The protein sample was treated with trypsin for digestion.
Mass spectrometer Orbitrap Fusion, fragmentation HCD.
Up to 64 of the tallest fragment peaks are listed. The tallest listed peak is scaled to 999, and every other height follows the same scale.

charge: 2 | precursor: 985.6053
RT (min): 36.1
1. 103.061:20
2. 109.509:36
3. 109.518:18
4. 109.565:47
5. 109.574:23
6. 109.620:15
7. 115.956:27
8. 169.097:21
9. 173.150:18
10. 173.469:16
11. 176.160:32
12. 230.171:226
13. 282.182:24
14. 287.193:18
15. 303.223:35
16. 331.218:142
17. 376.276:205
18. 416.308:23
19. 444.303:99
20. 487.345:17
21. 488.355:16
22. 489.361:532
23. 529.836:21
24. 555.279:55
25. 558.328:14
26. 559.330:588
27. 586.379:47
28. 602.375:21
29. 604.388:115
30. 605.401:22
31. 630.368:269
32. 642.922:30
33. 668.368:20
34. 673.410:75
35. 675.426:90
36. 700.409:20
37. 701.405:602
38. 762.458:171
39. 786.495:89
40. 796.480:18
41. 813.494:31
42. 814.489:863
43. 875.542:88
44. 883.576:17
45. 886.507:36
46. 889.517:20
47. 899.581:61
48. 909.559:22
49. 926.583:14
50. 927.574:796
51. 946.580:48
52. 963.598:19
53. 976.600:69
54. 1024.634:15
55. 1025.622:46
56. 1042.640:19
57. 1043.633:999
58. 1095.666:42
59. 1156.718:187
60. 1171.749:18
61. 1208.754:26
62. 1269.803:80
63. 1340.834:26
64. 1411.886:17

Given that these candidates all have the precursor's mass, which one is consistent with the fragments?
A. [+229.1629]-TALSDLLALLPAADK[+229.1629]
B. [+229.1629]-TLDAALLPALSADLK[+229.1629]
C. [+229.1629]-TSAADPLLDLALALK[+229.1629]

Candidate B, [+229.1629]-TLDAALLPALSADLK[+229.1629]. Per candidate, the matched b and y ions number 3 for A, 22 for B and 3 for C.

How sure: 0.99
Peak annotations: PA internal at 169.097; whole tag at 230.171; LPA internal at 282.182; a1 at 303.223; b1 at 331.218; y1 at 376.276; a2 at 416.308; b2 at 444.303; y2 at 489.361; PALSAD internal at 555.279; b3 at 559.330; y3-18 at 586.379; a4 at 602.375; y3 at 604.388; b4 at 630.368; a5 at 673.410; y4 at 675.426; b5 at 701.405; y5 at 762.458; a6 at 786.495; b6-18 at 796.480; b6 at 814.489; y6 at 875.542; a7 at 899.581; b7-18 at 909.559; b7 at 927.574; y7 at 946.580; precursor-18^2 at 976.600; b8 at 1024.634; y8-18 at 1025.622; y8 at 1043.633; b9 at 1095.666; y9 at 1156.718; b10 at 1208.754; y10 at 1269.803; y11 at 1340.834; y12 at 1411.886